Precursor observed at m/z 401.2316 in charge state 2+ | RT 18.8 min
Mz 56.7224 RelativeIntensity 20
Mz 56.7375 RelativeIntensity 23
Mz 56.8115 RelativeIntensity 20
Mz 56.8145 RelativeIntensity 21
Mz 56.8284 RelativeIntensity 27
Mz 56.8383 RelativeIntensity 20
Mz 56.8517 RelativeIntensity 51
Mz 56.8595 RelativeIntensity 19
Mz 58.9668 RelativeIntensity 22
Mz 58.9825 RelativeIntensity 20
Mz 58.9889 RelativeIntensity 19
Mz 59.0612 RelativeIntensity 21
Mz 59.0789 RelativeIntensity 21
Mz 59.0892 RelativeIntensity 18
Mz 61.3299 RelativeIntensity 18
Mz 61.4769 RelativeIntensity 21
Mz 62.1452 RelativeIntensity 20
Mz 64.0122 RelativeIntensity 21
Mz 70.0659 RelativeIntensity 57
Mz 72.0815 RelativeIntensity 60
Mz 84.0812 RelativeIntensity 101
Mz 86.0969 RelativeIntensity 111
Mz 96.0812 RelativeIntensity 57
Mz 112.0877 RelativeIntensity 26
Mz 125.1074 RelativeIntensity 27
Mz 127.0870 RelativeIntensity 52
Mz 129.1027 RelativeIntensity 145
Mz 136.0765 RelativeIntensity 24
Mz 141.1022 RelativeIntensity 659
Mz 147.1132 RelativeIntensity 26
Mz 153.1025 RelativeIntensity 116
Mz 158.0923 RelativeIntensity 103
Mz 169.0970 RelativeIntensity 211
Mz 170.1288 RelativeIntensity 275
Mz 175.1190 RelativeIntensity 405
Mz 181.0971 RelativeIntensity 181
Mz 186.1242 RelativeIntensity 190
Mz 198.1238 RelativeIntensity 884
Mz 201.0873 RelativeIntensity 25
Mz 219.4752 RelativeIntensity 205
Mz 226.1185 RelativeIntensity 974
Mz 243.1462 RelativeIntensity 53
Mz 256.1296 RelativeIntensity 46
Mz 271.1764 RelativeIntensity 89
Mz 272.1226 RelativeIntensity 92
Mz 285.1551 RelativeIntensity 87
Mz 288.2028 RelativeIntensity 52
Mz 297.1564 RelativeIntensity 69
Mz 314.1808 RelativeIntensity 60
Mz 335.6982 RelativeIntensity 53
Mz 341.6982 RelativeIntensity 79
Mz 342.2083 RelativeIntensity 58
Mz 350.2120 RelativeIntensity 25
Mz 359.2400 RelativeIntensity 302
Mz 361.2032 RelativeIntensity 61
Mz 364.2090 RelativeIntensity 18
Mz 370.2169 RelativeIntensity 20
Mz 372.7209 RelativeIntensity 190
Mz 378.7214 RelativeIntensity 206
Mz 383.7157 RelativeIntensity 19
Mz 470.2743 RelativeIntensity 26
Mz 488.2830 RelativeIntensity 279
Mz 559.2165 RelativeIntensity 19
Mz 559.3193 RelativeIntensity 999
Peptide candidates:
#1 GK(+57.02)AEALR [75%]
#2 (+57.02)-GKAEALR [10%]
Localization is not certain.
Measured neutral mass: 800.449 Da
Peaks accounted for, taking the likeliest candidate: 86.0969: imm L/I, 112.0877: imm R-NH3, 158.0923: y1-NH3, 175.1190: y1, 201.0873: internal AE, 226.1185: b2-NH3, 243.1462: b2, 271.1764: y2-NH3, 272.1226: internal AEA, 288.2028: y2, 297.1564: b3-NH3, 314.1808: b3, 359.2400: y3, 364.2090: y6-NH3 2+, 372.7209: y6 2+, 470.2743: y4-H2O, 488.2830: y4, 559.3193: y5

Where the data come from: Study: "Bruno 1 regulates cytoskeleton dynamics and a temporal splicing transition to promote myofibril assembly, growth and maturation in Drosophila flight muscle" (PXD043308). Sampled organism(s): Drosophila melanogaster. Sample conditions: material: flight muscle. The protease here was trypsin. The peptide ions were fragmented by HCD; the mass spectrometer was Q Exactive HF.